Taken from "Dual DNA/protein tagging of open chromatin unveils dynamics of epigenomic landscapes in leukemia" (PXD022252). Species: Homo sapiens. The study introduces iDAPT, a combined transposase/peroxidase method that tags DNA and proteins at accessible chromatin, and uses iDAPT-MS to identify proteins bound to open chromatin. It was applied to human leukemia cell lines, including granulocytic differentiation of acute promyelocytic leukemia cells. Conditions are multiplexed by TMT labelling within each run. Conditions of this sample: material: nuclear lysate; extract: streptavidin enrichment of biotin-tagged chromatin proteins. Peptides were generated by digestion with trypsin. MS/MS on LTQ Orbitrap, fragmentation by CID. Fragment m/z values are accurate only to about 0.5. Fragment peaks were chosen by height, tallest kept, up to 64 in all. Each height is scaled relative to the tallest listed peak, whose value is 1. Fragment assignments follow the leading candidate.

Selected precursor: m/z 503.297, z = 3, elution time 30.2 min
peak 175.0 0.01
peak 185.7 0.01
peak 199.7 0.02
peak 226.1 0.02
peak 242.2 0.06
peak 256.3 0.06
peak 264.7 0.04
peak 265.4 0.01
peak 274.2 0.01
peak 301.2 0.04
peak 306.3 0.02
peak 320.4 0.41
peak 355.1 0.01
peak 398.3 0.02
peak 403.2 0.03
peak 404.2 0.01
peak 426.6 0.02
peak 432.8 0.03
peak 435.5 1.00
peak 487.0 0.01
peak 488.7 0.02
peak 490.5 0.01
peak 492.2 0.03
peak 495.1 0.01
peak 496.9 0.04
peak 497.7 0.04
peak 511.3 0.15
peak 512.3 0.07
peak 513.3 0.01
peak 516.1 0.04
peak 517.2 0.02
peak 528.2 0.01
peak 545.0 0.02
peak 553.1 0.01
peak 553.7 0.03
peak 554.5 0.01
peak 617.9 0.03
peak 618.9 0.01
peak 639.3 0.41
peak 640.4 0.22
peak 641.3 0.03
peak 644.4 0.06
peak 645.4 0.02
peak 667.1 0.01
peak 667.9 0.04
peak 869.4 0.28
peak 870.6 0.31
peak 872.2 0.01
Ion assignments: y3 +EVR at 403.2 | y4 +I at 516.1 | y5 +Q at 644.4 | y7 +PQ at 869.4 | y7^2 at 435.5 | b1 +[TMT6plex]-A at 301.2 | b3 +PL at 511.3 | b4 +Q at 639.3 | b4^2 at 320.4 | b6^2 +PQ at 432.8 | b7^2 +Q at 496.9 | b9^2 +IE at 617.9 | b4+i at 640.4 | y5+i at 645.4
Best hit: [TMT6plex]-APLQPQQIEVR - 0.99
Modified residues: a TMT 6/10/11-plex tag on the N-terminus
Calculated monoisotopic mass: 1506.8721 Da
Bonds covered: 7 of 10
Protein match: Msx2-interacting protein (SPEN, Q96T58)
Position in protein: 3122-3132
Observed mass: 1506.869 Da
Order taken from the database: P2-L3, P5-Q6, V10-R11